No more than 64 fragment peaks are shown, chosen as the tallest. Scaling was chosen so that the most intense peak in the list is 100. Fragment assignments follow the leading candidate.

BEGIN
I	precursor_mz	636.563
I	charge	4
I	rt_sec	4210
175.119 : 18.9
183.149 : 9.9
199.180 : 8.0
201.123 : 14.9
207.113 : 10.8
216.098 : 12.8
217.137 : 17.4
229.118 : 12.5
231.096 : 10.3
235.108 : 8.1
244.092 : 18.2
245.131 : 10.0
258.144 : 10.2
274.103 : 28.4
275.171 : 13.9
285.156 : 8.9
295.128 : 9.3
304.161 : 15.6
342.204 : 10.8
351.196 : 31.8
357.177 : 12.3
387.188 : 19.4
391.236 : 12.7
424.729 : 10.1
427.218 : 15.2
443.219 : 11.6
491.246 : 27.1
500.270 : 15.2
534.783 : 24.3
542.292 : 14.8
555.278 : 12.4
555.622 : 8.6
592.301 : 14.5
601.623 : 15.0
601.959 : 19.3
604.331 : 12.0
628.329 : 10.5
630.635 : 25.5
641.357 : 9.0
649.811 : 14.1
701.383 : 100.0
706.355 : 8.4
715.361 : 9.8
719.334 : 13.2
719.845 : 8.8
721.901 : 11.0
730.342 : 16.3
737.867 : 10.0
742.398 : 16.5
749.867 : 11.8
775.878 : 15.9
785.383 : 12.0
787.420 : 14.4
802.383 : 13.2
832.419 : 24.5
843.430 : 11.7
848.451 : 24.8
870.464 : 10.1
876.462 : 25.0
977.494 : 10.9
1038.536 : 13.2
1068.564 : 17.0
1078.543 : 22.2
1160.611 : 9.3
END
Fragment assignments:
mz,ion
175.119,y1 +R
443.219,y3 +MH
542.292,y4 +V
641.357,y5 +V
742.398,y6 +T
870.464,y7 +Q
1068.564,y9 +PT
534.783,y9 2+
592.301,y10 2+ +D
649.811,y11 2+ +D
706.355,y12 2+ +L
749.867,y13 2+ +S
785.383,y14 2+ +A
245.131,b2 +MI
730.342,b6
843.430,b7 +L
427.218,y7-NH3 2+
217.137,a2
357.177,internal-INE
387.188,internal-ASLD
Matches:
* MIINEELMASLDDPTQTVVMHR (confidence 0.99)
Mods: none
Share of listed intensity explained: 28%
Bonds covered: 15 of 21
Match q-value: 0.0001
Species: Psylliodes chrysocephalus
Neutral mass: 2542.223 Da
Residues the ladder does not order: M1-I2, I3-E6, P14-T15, M20-H21

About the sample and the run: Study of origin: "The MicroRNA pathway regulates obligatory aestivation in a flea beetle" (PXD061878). The sample was sourced from Psylliodes chrysocephalus. Experimental condition: material: whole body, adult females (pool of 4). Digestion was done with trypsin. Precursors were fragmented using HCD; instrument: Q Exactive.